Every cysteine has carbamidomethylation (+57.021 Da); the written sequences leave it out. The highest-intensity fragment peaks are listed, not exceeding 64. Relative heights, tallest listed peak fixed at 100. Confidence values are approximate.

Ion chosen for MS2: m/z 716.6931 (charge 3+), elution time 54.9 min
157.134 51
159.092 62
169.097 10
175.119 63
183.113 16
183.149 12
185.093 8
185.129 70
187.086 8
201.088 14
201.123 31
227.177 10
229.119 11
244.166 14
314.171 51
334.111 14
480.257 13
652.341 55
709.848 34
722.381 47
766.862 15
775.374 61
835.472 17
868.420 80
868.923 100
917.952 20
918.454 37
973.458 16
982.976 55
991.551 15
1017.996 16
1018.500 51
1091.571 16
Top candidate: LAEVWMDEYKEIFYRR, probability 0.99
Elemental formula: C100H146N24O27S
Precursor mass error: +3.0 ppm
Explained intensity: 72%
Bonds covered: 8 of 15
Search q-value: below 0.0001
Species: Mus musculus
Observed mass: 2147.057 Da
Residues the ladder does not order: E8-R15
Annotation: 157.134 = a2, 159.092 = W immonium, 175.119 = y1, 185.129 = b2, 201.088 = internal-AE, 201.123 = internal-EV-CO, 229.119 = internal-EV, 314.171 = b3, 652.341 = y9^2, 709.848 = y10^2, 766.862 = y11-NH3^2, 775.374 = y11^2, 868.420 = y12^2, 868.923 = y12^2 isotope, 917.952 = y13^2, 918.454 = y13^2 isotope, 973.458 = y14-H2O^2, 1017.996 = y15^2

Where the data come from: The sample was taken from Mus musculus. Sample details: strain: GAN-KP gastric cancer cells; material: extracellular vesicles from conditioned medium. Proteins were digested with trypsin. These spectra were measured on Q Exactive.